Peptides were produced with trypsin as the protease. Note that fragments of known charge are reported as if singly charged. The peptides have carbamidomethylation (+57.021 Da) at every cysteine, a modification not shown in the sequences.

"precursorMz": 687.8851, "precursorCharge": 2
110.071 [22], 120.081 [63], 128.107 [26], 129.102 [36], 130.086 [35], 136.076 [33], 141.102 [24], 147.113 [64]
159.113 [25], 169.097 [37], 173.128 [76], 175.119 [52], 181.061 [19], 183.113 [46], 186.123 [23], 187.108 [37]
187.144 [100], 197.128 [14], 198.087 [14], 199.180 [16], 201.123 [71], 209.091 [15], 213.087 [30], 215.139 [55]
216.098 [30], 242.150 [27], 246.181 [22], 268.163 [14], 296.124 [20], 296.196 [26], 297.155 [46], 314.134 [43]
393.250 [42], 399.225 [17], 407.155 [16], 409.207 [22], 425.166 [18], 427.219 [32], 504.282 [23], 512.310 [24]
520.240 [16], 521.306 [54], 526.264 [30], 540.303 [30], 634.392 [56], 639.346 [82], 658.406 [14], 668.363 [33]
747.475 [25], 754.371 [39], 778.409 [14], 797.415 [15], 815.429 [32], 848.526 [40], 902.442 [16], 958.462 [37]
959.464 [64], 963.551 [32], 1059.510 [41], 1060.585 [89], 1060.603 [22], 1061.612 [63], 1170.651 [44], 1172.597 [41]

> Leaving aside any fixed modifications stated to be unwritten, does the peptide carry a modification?
Negative.

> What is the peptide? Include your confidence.
* VSQPDTLLQFVK	99%

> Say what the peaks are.
y1 (147.113) | y2 (246.181) | y3 (393.250) | y4 (521.306) | y5 (634.392) | y6 (747.475) | y7 (848.526) | y8 (963.551) | y9 (1060.603) | b2 (187.108) | y1-H2O (129.102) | y1-NH3 (130.086) | y4-NH3 (504.282) | y10-H2O (1170.651) | b2-H2O (169.097) | b3-H2O (297.155) | a2 (159.113) | int. PDT-H2O (296.124) | int. PDT (314.134) | int. PDTL (427.219) | int. PDTLL (540.303) | int. PDTLLQ (668.363) | imm. F (120.081)

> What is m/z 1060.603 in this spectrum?
m/z 1060.603 is labelled y9, which refers to the last 9 residues (PDTLLQFVK), charge 1+.

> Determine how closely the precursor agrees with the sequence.
The error is +0.1 ppm relative to the theoretical m/z of 687.8850.